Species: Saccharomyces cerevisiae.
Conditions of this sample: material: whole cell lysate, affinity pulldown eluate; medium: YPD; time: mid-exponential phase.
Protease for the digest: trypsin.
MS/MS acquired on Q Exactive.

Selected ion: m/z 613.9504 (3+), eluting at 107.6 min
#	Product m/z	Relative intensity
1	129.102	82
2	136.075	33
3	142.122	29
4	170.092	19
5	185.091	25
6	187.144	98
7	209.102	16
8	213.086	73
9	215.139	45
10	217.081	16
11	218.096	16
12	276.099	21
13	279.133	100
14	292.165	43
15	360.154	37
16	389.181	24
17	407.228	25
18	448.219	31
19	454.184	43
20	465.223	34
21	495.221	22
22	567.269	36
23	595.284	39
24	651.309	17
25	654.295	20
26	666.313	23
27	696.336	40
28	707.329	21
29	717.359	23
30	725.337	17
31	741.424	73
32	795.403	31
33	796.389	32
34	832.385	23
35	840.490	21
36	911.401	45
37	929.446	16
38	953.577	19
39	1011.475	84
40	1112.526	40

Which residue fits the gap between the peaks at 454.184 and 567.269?
Gap 113.085: leucine or isoleucine (L/I), residue mass 113.084.

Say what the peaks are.
136.075 immonium Y, 218.096 a2+, 279.133 y2+, 360.154 PDF internal, 407.228 y3+, 454.184 b4+, 465.223 y7++, 567.269 b5+, 651.309 PDFYK internal, 654.295 b6+, 707.329 b7-H2O+, 717.359 y5+, 725.337 b7+, 832.385 y6+, 911.401 b9+, 929.446 y7+

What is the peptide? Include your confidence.
NMAHLSAADPDFYKPY
Certainty: high

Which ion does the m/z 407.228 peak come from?
Ion: y3+. m/z: 407.228. Corresponds to the last 3 residues (KPY), charge 1+.

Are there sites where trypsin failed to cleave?
No missed cleavages.

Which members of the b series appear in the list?
b4, b5, b6, b7 and b9.